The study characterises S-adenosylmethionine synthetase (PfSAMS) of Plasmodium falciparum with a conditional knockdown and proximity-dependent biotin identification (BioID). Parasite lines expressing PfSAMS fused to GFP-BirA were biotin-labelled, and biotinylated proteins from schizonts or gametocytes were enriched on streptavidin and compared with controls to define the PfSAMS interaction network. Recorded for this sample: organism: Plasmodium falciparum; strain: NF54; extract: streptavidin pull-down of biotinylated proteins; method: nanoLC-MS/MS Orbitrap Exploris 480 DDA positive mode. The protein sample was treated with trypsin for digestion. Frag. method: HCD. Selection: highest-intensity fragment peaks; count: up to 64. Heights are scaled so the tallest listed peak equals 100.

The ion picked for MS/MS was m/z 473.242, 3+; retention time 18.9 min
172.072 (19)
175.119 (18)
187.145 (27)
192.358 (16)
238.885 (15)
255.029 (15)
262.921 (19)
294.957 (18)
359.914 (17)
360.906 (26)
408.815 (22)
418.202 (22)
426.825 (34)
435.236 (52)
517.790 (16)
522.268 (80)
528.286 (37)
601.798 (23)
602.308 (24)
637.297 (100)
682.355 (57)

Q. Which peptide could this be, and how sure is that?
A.
#1 GNLKDPGVDSPYR, 99%

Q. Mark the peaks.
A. 175.119 y1, 435.236 y3, 522.268 y4, 637.297 y5, 172.072 b2, 528.286 b5, 682.355 b7

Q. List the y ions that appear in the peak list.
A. y1, y3, y4 and y5.